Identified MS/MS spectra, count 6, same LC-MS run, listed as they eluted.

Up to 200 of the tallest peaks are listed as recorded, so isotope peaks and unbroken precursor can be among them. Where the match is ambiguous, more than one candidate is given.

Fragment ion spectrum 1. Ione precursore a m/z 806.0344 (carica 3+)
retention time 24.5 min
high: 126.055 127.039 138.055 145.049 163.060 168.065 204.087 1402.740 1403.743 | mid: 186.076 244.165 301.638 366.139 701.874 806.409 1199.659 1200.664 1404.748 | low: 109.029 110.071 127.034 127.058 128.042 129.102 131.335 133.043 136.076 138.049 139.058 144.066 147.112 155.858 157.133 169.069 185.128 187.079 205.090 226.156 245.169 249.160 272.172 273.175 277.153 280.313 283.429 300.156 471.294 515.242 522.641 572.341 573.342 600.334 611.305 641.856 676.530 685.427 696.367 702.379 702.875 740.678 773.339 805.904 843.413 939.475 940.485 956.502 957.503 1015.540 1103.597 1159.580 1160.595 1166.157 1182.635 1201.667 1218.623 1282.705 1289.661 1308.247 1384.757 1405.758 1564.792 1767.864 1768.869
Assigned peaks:
ion	m/z
y1 +K	147.112
y2 +P	244.165
y4 +NI	471.294
y5 +T	572.341
y6 +I	685.427
y9 +DTN	1015.540
b2 +IA	185.128
b3 +D	300.156
b5 +TN	515.242
b8 +ITN	843.413
b9 +I	956.502
y1-H2O	129.102
y2-H2O	226.156
b6-NH3	611.305
b9-NH3	939.475
a2	157.133
ox HexNAc fragment	138.055
ox HexNAc fragment	144.066
ox HexNAc-2H2O	168.065
ox HexNAc-H2O	186.076
ox HexNAc	204.087
ox HexHexNAc	366.139
Y0(2+)	600.334
Y1(2+)	701.874
Y0	1199.659
Y1	1402.740
Y3	1767.864
ox HexNAc fragment isotope	139.058
ox HexNAc-2H2O isotope	169.069
ox HexNAc-H2O isotope	187.079
ox HexNAc isotope	205.090
y2 isotope	245.169
y5 isotope	573.342
Y1(2+) isotope	702.379
Y1(2+) 2nd isotope	702.875
b9-NH3 isotope	940.485
b9 isotope	957.503
Y0 isotope	1200.664
Y0 2nd isotope	1201.667
Y1 isotope	1403.743
Y1 2nd isotope	1404.748
Y1 3rd isotope	1405.758
Y3 isotope	1768.869
Top hit: IADTN(HexNAc2Hex5)ITNIPK
Est. probability: 0.90
PTMs: an N-glycan of composition HexNAc2Hex5 on N5 | Source protein: Decorin (dcn.S, Q6GNX8) | Observed mass: 2415.081 Da

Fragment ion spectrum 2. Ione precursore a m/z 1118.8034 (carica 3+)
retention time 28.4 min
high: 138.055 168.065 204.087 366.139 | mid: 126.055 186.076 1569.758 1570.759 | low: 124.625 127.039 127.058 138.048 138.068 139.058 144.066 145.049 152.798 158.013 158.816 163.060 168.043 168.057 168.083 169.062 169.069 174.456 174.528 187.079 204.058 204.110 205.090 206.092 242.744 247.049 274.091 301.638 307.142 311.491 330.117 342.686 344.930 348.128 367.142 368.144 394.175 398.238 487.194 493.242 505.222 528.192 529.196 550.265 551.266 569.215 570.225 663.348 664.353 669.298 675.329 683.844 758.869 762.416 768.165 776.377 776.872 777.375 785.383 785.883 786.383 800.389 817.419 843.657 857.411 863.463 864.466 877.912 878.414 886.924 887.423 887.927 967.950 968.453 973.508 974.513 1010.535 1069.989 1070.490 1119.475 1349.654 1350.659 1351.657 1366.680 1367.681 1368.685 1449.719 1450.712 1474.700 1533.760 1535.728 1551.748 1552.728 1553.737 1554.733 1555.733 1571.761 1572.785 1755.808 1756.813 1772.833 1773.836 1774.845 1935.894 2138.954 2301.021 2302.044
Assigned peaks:
ion	m/z
y3 +SC(cam)K	394.175
y5 +GV	550.265
y6 +L	663.348
y7 +V	762.416
y8 +T	863.463
ox HexNAc fragment	138.055
ox HexNAc fragment	144.066
ox HexNAc-2H2O	168.065
ox HexNAc-H2O	186.076
ox HexNAc	204.087
ox HexHexNAc	366.139
ox Hex2HexNAc	528.192
Y1(2+)	785.383
Y2(2+)	886.924
Y0	1366.680
Y1	1569.758
Y2	1772.833
ox HexNAc fragment isotope	139.058
ox HexNAc-2H2O isotope	169.069
ox HexNAc-H2O isotope	187.079
ox HexNAc isotope	205.090
ox HexNAc 2nd isotope	206.092
ox HexHexNAc isotope	367.142
ox HexHexNAc 2nd isotope	368.144
ox Hex2HexNAc isotope	529.196
y5 isotope	551.266
y6 isotope	664.353
Y1(2+) isotope	785.883
Y1(2+) 2nd isotope	786.383
y8 isotope	864.466
Y0 isotope	1367.681
Y0 2nd isotope	1368.685
Y1 isotope	1570.759
Y1 2nd isotope	1571.761
Y2 isotope	1773.836
Y2 2nd isotope	1774.845
Top hit: QGGN(HexNAc5Hex6)FTVLGVSC(cam)K
Est. probability: 0.90
PTMs: an N-glycan of composition HexNAc5Hex6 on N4 and carbamidomethylation on C12 | Observed mass: 3353.388 Da

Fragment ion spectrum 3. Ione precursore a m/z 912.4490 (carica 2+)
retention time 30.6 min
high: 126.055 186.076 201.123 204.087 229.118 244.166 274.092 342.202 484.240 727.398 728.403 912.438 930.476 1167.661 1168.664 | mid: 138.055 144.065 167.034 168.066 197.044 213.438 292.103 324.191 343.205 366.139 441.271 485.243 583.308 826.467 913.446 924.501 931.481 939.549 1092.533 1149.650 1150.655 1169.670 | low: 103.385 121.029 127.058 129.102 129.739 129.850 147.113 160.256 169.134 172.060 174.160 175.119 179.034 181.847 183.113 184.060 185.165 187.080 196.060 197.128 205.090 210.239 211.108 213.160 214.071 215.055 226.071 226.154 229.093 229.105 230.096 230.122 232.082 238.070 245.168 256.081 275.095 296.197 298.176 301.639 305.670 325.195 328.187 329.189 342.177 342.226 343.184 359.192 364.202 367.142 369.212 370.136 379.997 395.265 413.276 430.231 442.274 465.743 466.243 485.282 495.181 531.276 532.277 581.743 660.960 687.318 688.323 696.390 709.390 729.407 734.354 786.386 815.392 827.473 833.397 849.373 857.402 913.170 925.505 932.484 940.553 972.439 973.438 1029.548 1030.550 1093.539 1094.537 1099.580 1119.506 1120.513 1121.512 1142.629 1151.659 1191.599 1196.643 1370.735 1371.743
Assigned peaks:
ion	m/z
y1 +K	147.113
y2 +P	244.166
y3 +D	359.192
y4 +A	430.231
y5 +T	531.276
y7 +PV	727.398
y7(2+)	364.202
y8 +V	826.467
y9 +I	939.549
b2 +EV	229.118
b3 +I	342.202
b4 +V	441.271
b9	924.501
y1-H2O	129.102
y2-H2O	226.154
y7-H2O	709.390
b2-H2O	211.108
b3-H2O	324.191
a2	201.123
a4	413.276
ox HexNAc fragment	138.055
ox HexNAc fragment	144.065
ox HexNAc-2H2O	168.066
ox HexNAc-H2O	186.076
ox HexNAc	204.087
ox NeuAc-H2O	274.092
ox NeuAc	292.103
ox HexHexNAc	366.139
Y0	1167.661
Y1	1370.735
int. VP-CO	169.134
int. VI-CO	185.165
int. VP	197.128
int. VI	213.160
int. VPV	296.197
int. PVT	298.176
int. PVTA	369.212
int. PVTAD	484.240
ox HexNAc-H2O isotope	187.080
ox HexNAc isotope	205.090
b2 isotope	230.122
y2 isotope	245.168
ox NeuAc-H2O isotope	275.095
b3-H2O isotope	325.195
b3 isotope	343.205
ox HexHexNAc isotope	367.142
b4 isotope	442.274
int. PVTAD isotope	485.243
y5 isotope	532.277
y7 isotope	728.403
y7 2nd isotope	729.407
y8 isotope	827.473
b9 isotope	925.505
y9 isotope	940.553
Y0 isotope	1168.664
Y0 2nd isotope	1169.670
Top hit: EVIVPVT(O-HexNAc1Hex1NeuAc1)ADPK
Est. probability: 0.90
PTMs: O-linked sugar of composition HexNAc1Hex1NeuAc1 on T7 | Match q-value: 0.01 | Observed mass: 1822.883 Da

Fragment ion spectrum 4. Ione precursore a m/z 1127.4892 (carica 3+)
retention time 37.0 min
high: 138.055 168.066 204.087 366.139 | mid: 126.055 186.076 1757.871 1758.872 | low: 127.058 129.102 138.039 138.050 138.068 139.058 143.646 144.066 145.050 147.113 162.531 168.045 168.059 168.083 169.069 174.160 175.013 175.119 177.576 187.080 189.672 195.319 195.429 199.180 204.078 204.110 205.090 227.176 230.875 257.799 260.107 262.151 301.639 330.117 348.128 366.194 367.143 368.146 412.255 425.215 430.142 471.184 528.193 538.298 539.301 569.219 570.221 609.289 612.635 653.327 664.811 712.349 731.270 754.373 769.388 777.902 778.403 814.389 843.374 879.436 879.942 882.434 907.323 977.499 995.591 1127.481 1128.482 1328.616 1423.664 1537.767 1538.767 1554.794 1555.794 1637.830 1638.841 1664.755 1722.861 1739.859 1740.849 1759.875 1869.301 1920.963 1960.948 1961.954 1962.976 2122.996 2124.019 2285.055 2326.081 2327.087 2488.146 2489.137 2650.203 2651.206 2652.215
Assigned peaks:
ion	m/z
y2 +SR	262.151
y3 +Y	425.215
y4 +L	538.298
y6 +TD	754.373
b2 +LL	227.176
ox HexNAc fragment	138.055
ox HexNAc fragment	144.066
ox HexNAc-2H2O	168.066
ox HexNAc-H2O	186.076
ox HexNAc	204.087
ox HexHexNAc	366.139
ox Hex2HexNAc	528.193
Y0(2+)	777.902
Y1(2+)	879.436
Y0	1554.794
Y1	1757.871
Y2	1960.948
ox HexNAc fragment isotope	139.058
ox HexNAc-2H2O isotope	169.069
ox HexNAc-H2O isotope	187.080
ox HexNAc isotope	205.090
ox HexHexNAc isotope	367.143
ox HexHexNAc 2nd isotope	368.146
y4 isotope	539.301
Y0(2+) isotope	778.403
Y1(2+) isotope	879.942
Y0 isotope	1555.794
Y1 isotope	1758.872
Y1 2nd isotope	1759.875
Y2 isotope	1961.954
Top hit: LLANFN(HexNAc5Hex5)QTDLYSR
Est. probability: 0.90
PTMs: an N-glycan of composition HexNAc5Hex5 on N6 | Source protein: MGC86518 protein (serpinf2.S, Q66IN0) | Observed mass: 3379.446 Da

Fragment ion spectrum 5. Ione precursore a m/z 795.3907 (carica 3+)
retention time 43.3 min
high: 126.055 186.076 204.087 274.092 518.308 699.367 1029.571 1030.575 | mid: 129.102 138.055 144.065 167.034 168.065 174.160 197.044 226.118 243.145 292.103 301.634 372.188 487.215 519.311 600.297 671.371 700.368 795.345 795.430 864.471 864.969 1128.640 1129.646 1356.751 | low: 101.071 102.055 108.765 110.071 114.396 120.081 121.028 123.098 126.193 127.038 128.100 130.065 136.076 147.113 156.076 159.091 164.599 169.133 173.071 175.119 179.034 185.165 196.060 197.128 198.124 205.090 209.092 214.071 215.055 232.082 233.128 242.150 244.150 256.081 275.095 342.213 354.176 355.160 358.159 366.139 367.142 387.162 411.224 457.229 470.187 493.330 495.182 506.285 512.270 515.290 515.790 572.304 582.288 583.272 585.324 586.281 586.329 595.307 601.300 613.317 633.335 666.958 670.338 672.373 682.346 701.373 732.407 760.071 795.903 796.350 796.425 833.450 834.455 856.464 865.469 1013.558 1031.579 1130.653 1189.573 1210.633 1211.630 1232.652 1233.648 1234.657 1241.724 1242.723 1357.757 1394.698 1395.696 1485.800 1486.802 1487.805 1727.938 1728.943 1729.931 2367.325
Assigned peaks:
ion	m/z
y1 +R	175.119
y4 +PFV	518.308
y5 +D	633.335
y6 +V	732.407
y7 +T	833.450
y9 +PV	1029.571
y9(2+)	515.290
y10 +V	1128.640
y11 +I	1241.724
y12 +D	1356.751
y13 +E	1485.800
b2 +NK	243.145
b3 +E	372.188
b4 +D	487.215
b5 +I	600.297
b6 +V	699.367
b11	1210.633
y9-H2O(2+)	506.285
b2-NH3	226.118
b3-H2O	354.176
b3-NH3	355.160
b4-NH3	470.187
b5-H2O	582.288
b5-NH3	583.272
b6-NH3	682.346
a5	572.304
a6	671.371
ox HexNAc fragment	138.055
ox HexNAc fragment	144.065
ox HexNAc-2H2O	168.065
ox HexNAc-H2O	186.076
ox HexNAc	204.087
ox NeuAc-H2O	274.092
ox NeuAc	292.103
ox HexHexNAc	366.139
Y0(2+)	864.471
Y0	1727.938
int. VP-CO	169.133
int. VP	197.128
int. EDI	358.159
int. EDIV	457.229
int. PVTVD	512.270
imm(E)	102.055
imm(F)	120.081
ox HexNAc isotope	205.090
b2 isotope	244.150
ox NeuAc-H2O isotope	275.095
ox HexHexNAc isotope	367.142
y9(2+) isotope	515.790
y4 isotope	519.311
b5 isotope	601.300
a6 isotope	672.373
b6 isotope	700.368
b6 2nd isotope	701.373
y7 isotope	834.455
Y0(2+) isotope	864.969
Y0(2+) 2nd isotope	865.469
y9 isotope	1030.575
y9 2nd isotope	1031.579
y10 isotope	1129.646
y10 2nd isotope	1130.653
b11 isotope	1211.630
y11 isotope	1242.723
y12 isotope	1357.757
y13 isotope	1486.802
y13 2nd isotope	1487.805
Y0 isotope	1728.943
Top hit: NKEDIVPVT(O-HexNAc1Hex1NeuAc1)VDPFVR
Est. probability: 0.90
PTMs: O-linked sugar of composition HexNAc1Hex1NeuAc1 on T9 | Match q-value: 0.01 | Source protein: Coagulation factor IX (f9.L, A0A1L8F826) | Observed mass: 2383.150 Da

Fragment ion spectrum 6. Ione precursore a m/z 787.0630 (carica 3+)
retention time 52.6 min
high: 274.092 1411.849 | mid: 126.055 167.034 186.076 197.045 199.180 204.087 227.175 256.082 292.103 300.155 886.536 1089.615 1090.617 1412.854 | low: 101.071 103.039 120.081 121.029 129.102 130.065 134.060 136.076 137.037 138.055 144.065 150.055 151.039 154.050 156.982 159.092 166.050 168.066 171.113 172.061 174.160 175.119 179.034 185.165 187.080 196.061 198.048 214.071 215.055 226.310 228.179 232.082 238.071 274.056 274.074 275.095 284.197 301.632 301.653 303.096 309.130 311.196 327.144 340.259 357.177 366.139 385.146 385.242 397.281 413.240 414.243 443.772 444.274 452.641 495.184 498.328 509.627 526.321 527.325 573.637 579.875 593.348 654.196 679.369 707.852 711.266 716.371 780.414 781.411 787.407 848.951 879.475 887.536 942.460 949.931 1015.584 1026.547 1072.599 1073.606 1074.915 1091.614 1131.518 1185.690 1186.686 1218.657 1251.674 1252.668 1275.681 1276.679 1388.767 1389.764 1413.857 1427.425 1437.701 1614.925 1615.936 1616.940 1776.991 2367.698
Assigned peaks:
ion	m/z
y1 +R	175.119
y8	886.536
y8(2+)	443.772
y9 +E	1015.584
y10 +G	1072.599
y11 +I	1185.690
y11(2+)	593.348
b2 +II	227.175
b3 +I	340.259
b4 +G	397.281
b5 +E	526.321
a2	199.180
a5	498.328
ox HexNAc fragment	138.055
ox HexNAc fragment	144.065
ox HexNAc-2H2O	168.066
ox HexNAc-H2O	186.076
ox HexNAc	204.087
ox NeuAc-H2O	274.092
ox NeuAc	292.103
ox HexHexNAc	366.139
Y0	1411.849
Y1	1614.925
int. IG	171.113
int. IIG	284.197
int. IGE	300.155
int. IIGE	413.240
ox HexNAc-H2O isotope	187.080
b2 isotope	228.179
ox NeuAc-H2O isotope	275.095
int. IIGE isotope	414.243
y8(2+) isotope	444.274
y8 isotope	887.536
y10 isotope	1073.606
y11 isotope	1186.686
Y0 isotope	1412.854
Y0 2nd isotope	1413.857
Y1 isotope	1615.936
Y1 2nd isotope	1616.940
Top hit: IIIGEPIVTTVTR with O-linked sugar of composition HexNAc1Hex1NeuAc2 (+947.323 Da) (unlocalised)
Est. probability: 0.90
Observed mass: 2358.167 Da

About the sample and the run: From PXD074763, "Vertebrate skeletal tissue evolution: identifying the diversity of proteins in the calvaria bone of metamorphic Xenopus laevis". Sample source (organism): Xenopus laevis. Sample conditions: material: calvaria bone (frontoparietal); time: stage NF60 (metamorphic tadpole). Peptides were produced with trypsin as the protease. Acquisition: HCD on Q Exactive HF-X.